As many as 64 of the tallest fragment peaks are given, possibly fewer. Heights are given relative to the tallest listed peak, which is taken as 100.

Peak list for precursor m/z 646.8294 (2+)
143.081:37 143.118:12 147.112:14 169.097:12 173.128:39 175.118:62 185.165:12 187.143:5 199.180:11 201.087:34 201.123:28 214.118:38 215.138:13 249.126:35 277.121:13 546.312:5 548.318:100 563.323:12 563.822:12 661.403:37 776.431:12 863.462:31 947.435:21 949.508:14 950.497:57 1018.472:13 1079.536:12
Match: AAAESSN[+0.9840]LPLYR - 99%
Mods: deamidation on N7; Elemental formula: C56H89N15O20; Calculated monoisotopic mass: 1291.6408 Da; Error: +2.6 ppm; Intensity explained: 61%; Bond coverage: 8 of 11; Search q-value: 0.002; Neutral mass: 1291.644 Da; Order not fixed by the main ion series: P9-Y11
Peak annotations: 143.081 b2, 175.118 y1, 201.087 AE internal, 214.118 b3, 548.318 y4, 661.403 y5, 776.431 y6, 863.462 y7, 950.497 y8, 1079.536 y9

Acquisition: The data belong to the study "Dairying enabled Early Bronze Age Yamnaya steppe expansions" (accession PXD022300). Experimental condition: organism: Homo sapiens; material: dental calculus (ancient). Digestion enzyme: trypsin. The instrument used was Q Exactive HF.